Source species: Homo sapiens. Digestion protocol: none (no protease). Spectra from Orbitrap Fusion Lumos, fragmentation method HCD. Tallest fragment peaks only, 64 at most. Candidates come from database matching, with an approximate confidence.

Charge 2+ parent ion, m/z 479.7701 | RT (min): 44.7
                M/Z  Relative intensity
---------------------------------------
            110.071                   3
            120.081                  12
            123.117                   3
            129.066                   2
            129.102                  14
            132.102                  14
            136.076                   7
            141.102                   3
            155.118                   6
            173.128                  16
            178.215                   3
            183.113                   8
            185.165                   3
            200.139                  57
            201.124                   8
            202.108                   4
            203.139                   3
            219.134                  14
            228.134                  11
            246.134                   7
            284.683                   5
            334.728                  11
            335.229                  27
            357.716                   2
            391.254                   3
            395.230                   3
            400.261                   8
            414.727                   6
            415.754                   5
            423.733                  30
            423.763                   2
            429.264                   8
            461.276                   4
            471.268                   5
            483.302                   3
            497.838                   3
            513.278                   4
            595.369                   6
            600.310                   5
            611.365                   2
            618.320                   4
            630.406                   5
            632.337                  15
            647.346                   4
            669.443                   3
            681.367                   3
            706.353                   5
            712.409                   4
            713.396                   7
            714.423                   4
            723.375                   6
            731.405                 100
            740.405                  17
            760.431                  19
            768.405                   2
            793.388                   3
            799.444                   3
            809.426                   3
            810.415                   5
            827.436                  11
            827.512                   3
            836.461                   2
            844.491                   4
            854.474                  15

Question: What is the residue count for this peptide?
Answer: 9 amino acid residues.

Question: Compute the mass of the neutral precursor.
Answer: Computed: 957.526 Da. Method: (m/z − 1.00728) × 2.

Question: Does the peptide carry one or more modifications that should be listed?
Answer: The answer is no.

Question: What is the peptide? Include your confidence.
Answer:
1. NIVRAGESL, very high, 99%

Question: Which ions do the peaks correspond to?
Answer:
mz,ion
129.066,int(AG)
132.102,y1
200.139,a2
201.124,y2-H2O
219.134,y2
228.134,b2
483.302,b4
611.365,b6
632.337,y6
712.409,a7
713.396,y7-H2O
723.375,b7-NH3
731.405,y7
740.405,b7
799.444,a8
809.426,b8-H2O
810.415,b8-NH3
827.436,b8
844.491,y8

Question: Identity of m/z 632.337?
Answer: m/z 632.337: y6, the last 6 residues (RAGESL), charge 1+.

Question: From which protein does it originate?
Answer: Mediator of RNA polymerase II transcription subunit 22 (MED22, Q15528), residues 67 to 75.

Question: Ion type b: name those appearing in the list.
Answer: b2, b4, b6, b7 and b8.

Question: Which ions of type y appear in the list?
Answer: y1, y2, y6, y7 and y8.